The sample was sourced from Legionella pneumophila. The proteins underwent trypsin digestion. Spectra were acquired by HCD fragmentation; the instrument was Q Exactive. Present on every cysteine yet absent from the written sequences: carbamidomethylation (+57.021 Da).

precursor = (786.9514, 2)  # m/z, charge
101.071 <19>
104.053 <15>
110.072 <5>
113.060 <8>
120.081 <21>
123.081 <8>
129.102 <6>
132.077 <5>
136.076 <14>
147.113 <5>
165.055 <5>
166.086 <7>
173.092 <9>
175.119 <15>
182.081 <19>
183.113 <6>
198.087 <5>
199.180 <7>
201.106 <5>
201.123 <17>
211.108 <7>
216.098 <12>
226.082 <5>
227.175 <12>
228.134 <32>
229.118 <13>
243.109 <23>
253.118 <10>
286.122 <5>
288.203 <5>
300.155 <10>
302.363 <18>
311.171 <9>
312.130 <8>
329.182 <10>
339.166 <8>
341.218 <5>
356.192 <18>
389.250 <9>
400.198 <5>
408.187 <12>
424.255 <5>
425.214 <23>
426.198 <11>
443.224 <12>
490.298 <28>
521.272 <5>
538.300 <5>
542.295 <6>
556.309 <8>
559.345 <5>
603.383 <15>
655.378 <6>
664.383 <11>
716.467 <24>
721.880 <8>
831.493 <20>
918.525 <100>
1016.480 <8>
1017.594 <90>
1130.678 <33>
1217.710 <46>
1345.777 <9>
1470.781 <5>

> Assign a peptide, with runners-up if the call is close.
INQSLVSDLITTIR
Estimated confidence: firm

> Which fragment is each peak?
y8 = 918.525; y9 = 1017.594; y11 = 1217.710; y10 = 1130.678; b2 = 228.134; y4 = 490.298; y6 = 716.467; int. NQ = 243.109; b4-H2O = 425.214; y7 = 831.493; Q immonium = 101.071; b3 = 356.192; int. SL = 201.123; y5 = 603.383; y1 = 175.119; int. DL = 229.118; int. QS = 216.098; int. LI = 227.175; b4 = 443.224; y12-H2O++ = 664.383; b4-NH3 = 426.198; int. QSL = 329.182; y12 = 1345.777; int. QSL-H2O = 311.171; y3 = 389.250; b3-NH3 = 339.166; b5 = 556.309; int. LI-CO = 199.180; b2-NH3 = 211.108; int. SL-H2O = 183.113; b6 = 655.378; y2 = 288.203; int. QS-H2O = 198.087; b5-H2O = 538.300

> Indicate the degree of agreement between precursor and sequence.
Calculated m/z: 786.9514; error: 0.0 ppm.